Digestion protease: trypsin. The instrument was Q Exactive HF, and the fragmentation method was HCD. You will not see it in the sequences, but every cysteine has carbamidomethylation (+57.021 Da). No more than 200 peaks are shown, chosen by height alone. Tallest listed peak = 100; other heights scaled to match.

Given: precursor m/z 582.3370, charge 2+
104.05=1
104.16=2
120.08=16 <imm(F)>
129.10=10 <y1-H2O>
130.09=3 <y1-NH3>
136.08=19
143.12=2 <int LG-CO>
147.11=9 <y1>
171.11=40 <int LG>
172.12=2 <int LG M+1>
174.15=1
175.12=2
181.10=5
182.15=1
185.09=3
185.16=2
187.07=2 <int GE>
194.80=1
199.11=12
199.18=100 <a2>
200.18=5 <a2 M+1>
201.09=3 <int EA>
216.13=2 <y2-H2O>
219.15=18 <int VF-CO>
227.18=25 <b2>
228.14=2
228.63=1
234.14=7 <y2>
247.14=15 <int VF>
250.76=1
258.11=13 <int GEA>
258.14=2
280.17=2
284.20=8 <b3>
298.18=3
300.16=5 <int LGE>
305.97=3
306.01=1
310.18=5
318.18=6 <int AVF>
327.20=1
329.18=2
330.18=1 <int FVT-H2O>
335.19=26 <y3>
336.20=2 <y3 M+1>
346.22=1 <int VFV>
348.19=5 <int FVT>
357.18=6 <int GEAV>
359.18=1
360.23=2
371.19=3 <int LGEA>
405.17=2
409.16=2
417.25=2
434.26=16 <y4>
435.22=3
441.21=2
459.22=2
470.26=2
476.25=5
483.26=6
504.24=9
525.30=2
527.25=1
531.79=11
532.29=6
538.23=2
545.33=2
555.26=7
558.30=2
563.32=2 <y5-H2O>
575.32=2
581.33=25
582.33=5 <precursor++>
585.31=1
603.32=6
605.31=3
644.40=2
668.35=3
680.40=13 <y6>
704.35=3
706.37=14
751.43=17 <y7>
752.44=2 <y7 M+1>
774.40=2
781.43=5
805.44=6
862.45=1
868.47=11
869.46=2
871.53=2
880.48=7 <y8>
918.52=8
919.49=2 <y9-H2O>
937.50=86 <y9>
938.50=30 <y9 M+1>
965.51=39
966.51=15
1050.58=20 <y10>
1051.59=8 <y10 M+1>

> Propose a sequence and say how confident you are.
ILGEAVFVTSK (prob. 99%)

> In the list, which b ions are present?
b2 and b3.

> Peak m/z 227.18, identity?
Ion: b2. m/z: 227.18. Corresponds to the first 2 residues (IL), charge 1+.

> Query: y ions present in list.
y1, y2, y3, y4, y6, y7, y8, y9 and y10.